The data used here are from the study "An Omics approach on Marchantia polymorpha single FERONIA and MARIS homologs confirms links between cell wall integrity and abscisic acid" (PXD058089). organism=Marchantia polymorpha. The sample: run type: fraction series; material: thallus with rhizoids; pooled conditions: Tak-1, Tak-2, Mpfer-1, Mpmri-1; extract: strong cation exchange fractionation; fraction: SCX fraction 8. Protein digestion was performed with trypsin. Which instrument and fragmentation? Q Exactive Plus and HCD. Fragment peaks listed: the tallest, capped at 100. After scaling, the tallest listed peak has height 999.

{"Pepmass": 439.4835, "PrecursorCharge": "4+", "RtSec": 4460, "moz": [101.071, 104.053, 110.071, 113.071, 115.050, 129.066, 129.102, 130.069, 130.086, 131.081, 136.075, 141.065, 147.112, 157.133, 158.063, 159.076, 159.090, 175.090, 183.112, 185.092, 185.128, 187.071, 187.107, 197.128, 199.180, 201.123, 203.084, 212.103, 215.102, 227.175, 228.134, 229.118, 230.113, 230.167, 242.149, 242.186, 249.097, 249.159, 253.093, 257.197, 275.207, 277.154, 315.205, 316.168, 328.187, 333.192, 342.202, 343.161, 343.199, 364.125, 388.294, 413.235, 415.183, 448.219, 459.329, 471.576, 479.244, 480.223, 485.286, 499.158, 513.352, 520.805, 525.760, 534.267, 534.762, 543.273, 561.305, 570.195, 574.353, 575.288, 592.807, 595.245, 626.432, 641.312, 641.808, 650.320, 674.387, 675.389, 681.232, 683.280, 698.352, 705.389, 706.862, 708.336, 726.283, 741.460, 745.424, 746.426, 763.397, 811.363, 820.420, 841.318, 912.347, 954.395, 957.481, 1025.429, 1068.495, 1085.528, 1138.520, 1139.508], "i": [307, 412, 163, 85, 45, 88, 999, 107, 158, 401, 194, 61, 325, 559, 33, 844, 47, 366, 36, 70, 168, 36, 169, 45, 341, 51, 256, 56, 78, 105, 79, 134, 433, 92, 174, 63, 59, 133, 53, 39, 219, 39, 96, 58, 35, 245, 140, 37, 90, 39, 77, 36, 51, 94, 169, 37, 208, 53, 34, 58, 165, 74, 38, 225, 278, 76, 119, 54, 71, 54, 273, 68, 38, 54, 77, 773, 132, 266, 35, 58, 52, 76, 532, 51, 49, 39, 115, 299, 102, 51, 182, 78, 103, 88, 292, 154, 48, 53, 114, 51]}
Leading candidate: TGALLDVQHDMDALKK
ID confidence: almost certain, 99%
Calculated mass: 1753.9033 Da | Bond coverage: 14 of 15 | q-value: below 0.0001 | Order not fixed by the main ion series: T1-G2
Explained peaks:
| m/z | ion |
|---|---|
| 129.102 | y1-H2O |
| 159.076 | b2 |
| 650.320 | y11^2 |
| 157.133 | int AL-CO |
| 706.862 | y12^2 |
| 230.113 | b3 |
| 104.053 | M immonium |
| 131.081 | a2 |
| 199.180 | int LL-CO |
| 147.112 | y1 |
| 101.071 | Q immonium |
| 957.481 | y8 |
| 534.762 | y9-NH3^2 |
| 592.807 | y10^2 |
| 534.267 | y9-H2O^2 |
| 275.207 | y2 |
| 479.244 | y8^2 |
| 820.420 | y7 |
| 242.149 | int GAL |
| 459.329 | y4 |
| 187.107 | int DV-CO |
| 185.128 | int AL |
| 110.071 | H immonium |
| 130.086 | y1-NH3 |
| 342.202 | int LLD |
| 229.118 | int LD |
| 227.175 | int LL |
| 763.397 | y13^2 |
| 315.205 | a4 |
| 230.167 | y4^2 |
| 343.199 | b4 |
| 129.066 | int GA |
| 228.134 | int VQ |
| 215.102 | int DV |
| 388.294 | y3 |
| 641.808 | y11-NH3^2 |
| 543.273 | y9^2 |
| 705.389 | y6 |
| 574.353 | y5 |
| 242.186 | int LK |
| 141.065 | b2-H2O |
| 499.158 | int HDMD |
| 212.103 | b3-H2O |
| 641.312 | y11-H2O^2 |
| 480.223 | int DVQH |
| 1085.528 | y9 |
| 253.093 | int HD |
| 698.352 | y12-NH3^2 |
| 201.123 | int LD-CO |
| 257.197 | y2-H2O |
| 525.760 | b10^2 |
| 343.161 | int DVQ |
| 471.576 | y12^3 |
| 413.235 | int ALLD |
| 187.071 | int DA |
| 328.187 | int LDV |